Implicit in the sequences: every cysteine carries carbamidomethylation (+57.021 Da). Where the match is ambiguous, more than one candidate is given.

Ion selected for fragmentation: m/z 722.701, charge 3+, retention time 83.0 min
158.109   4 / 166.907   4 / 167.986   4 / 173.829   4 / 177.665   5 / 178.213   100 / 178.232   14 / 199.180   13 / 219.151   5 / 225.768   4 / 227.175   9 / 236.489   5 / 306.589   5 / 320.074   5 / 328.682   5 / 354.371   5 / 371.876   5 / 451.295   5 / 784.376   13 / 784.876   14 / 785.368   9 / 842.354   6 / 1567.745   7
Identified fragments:
- y12, 1567.745
- y12++, 784.376
- b2, 227.175
- a2, 199.180
- y12++ M+1, 784.876
Peptide call: LLVLCPFSSVCK(+114.04)DVMQR
Confidence: about even
Other possibilities: none

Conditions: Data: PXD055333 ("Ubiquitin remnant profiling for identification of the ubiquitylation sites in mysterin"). The sample was prepared from Homo sapiens. The sample was digested using trypsin. Note that the data were acquired on Orbitrap Fusion Lumos with HCD fragmentation.